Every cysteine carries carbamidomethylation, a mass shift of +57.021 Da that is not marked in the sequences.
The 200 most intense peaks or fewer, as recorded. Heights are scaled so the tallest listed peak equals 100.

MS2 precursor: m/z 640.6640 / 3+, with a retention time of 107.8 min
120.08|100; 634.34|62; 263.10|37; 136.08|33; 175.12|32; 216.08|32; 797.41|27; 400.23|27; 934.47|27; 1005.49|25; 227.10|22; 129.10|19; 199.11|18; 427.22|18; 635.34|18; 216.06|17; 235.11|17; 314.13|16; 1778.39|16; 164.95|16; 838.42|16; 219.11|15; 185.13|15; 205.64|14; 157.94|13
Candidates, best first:
#1 FDLPESLIAHYPHPQR (prob. 90%)
Molecular formula: C89H130N24O24
Theoretical neutral mass: 1918.9690 Da
Mass error: +0.6 ppm
Cleavages seen: 6 of 15
From protein: S-adenosylmethionine:tRNA ribosyltransferase-isomerase (queA, B4EU12)
Protein positions: 8-23
Observed mass: 1918.970 Da
Matched peaks:
m/z 120.08: immonium F
m/z 136.08: immonium Y
m/z 175.12: y(1)
m/z 199.11: PE-CO internal
m/z 227.10: PE internal
m/z 235.11: a(2)
m/z 263.10: b(2)
m/z 314.13: PES internal
m/z 400.23: y(3)
m/z 427.22: LPES internal
m/z 634.34: y(5)
m/z 635.34: y(5) M+1
m/z 797.41: y(6)
m/z 934.47: y(7)

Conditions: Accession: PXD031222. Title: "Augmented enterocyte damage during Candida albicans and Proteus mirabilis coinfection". The study covers Candida albicans and Proteus mirabilis HI4320. The sample: strain: HI4320; medium: KBM cell culture medium; treatment: none (unconditioned medium); time: 5 h. Enzyme: trypsin. Measurements were performed with Q Exactive HF as the instrument.